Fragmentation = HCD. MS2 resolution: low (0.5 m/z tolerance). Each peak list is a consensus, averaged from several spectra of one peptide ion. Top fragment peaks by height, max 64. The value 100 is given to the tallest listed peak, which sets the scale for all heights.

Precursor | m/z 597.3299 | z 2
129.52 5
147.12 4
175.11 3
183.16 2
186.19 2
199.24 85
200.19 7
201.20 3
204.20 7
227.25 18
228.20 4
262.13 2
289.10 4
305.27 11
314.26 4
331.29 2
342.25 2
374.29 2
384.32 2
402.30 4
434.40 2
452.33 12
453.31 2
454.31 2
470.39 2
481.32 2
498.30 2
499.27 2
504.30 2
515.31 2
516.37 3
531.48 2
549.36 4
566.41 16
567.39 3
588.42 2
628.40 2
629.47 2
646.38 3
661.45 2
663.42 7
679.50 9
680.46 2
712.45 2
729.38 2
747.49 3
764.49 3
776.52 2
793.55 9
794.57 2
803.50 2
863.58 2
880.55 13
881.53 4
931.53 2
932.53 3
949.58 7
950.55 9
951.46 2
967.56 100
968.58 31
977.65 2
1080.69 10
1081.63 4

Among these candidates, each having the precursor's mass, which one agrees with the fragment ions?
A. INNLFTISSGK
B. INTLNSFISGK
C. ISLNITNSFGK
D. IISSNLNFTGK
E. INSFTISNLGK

Candidate D. The counts of b and y ions that match are 5 for A, 4 for B, 6 for C, 14 for D and 4 for E.

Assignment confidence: secure, 99%
Assigned peaks:
147.12: y1
199.24: a2
204.20: y2
227.25: b2
305.27: y3
314.26: b3
452.33: y4
453.31: y4 13C
515.31: b5
549.36: y5-NH3
566.41: y5
567.39: y5 13C
628.40: b6
661.45: y6-H2O
679.50: y6
680.46: y6 13C
776.52: y7-NH3
793.55: y7
794.57: y7 13C
880.55: y8
881.53: y8 13C
949.58: y9-H2O
950.55: y9-NH3
951.46: y9-NH3 13C
967.56: y9
968.58: y9 13C
1080.69: y10
1081.63: y10 13C